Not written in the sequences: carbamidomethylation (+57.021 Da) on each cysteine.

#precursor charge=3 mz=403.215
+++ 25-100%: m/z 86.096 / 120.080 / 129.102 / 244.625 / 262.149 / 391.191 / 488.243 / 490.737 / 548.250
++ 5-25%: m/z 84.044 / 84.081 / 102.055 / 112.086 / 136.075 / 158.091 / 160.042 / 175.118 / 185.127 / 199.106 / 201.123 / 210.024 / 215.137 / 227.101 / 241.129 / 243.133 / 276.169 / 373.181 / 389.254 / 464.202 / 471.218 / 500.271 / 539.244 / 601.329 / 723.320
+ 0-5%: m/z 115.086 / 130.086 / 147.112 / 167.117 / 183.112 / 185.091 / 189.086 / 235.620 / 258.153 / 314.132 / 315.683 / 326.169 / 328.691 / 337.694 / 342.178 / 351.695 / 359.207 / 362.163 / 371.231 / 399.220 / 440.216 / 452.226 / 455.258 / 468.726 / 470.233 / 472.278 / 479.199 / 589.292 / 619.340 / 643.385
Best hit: FKIETTPESR (very strong, 99%)
Elemental formula: C53H86N14O18 | Theoretical neutral mass: 1206.6245 Da | Share of listed intensity explained: 63% | Cleavages seen: 7 of 9 | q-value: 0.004 | Protein: Vascular cell adhesion protein 1 (VCAM1, P19320) | Position in protein: 25-34 | Neutral mass: 1206.623 Da | Specificity: one end was not made by the enzyme
Explained peaks:
y4: 488.243
Imm-L/I: 86.096
y4^2: 244.625
y2: 262.149
Imm-F: 120.080
y3: 391.191
Imm-K-NH3: 84.081
y1: 175.118
y3-H2O: 373.181
int. TP: 199.106
b2: 276.169
int. PE: 227.101
Imm-E: 102.055
y1-NH3: 158.091
b5-H2O: 601.329
Imm-R-NH3: 112.086
Imm-E-H2O: 84.044
y4-NH3: 471.218
int. IE: 243.133
b3: 389.254
int. IE-CO: 215.137
y4-H2O: 470.233
b5: 619.340
b6-H2O^2: 351.695
int. PES: 314.132
y5: 589.292
y4-H2O^2: 235.620

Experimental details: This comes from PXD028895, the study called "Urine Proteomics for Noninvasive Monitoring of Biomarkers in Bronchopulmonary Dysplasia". Organism of origin: Homo sapiens. 50 µL urine processed by MStern Blotting (PVDF membrane-based 96-well digestion); LC-MS/MS on Q Exactive with data-dependent acquisition. Conditions of this sample: material: urine; time: within 72 hours of birth; extract: MStern Blotting tryptic digest. Digestion was done with trypsin. Data were collected with HCD fragmentation on Q Exactive.